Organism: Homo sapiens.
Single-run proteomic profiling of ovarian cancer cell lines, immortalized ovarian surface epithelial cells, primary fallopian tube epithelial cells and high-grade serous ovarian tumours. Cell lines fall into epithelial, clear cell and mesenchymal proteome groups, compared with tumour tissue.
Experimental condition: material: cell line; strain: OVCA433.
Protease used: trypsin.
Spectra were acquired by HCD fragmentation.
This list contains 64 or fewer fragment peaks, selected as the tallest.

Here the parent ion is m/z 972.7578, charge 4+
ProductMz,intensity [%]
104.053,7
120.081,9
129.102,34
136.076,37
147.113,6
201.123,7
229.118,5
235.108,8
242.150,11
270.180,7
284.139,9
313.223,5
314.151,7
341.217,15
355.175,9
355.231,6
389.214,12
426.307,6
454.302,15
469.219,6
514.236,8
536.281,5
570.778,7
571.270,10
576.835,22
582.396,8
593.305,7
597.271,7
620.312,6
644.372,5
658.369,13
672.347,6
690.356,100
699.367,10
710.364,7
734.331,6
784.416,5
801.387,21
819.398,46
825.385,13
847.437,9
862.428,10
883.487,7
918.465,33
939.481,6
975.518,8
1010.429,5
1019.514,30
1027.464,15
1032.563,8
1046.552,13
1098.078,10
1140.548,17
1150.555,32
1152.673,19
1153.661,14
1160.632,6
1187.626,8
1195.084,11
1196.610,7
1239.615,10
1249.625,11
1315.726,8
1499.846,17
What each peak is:
y1: 147.113
y4: 389.214
y5: 536.281
y6: 593.305
y7: 690.356
y8: 819.398
y9: 918.465
y10: 1019.514
y11: 1150.555
y12: 1249.625
y22^2: 1195.084
b3: 270.180
b4: 341.217
b5: 454.302
b6: 582.396
b12^2: 576.835
b13: 1315.726
b13^2: 658.369
b15: 1499.846
y8-18: 801.387
b17-17^2: 883.487
b19-18^2: 975.518
a2: 129.102
a4: 313.223
a5: 426.307
int TV: 201.123
int VE: 229.118
int QI: 242.150
int PW: 284.139
int APW: 355.175
int GLAI: 355.231
int PWAN: 469.219
int PGTSVE: 571.270
int PWANQI: 710.364
Imm-M: 104.053
Imm-F: 120.081
Imm-Y: 136.076
Possible peptides:
- VGLAIKPGTSVEYLAPWANQIDMALVMTVEPGFGGQK (probable)
Mods: none
Error: +0.5 ppm
Backbone bonds with an ion: 17 of 36
Protein: Ribulose-phosphate 3-epimerase (RPE, Q96AT9)
Location: 115-151
Precursor neutral mass: 3887.002 Da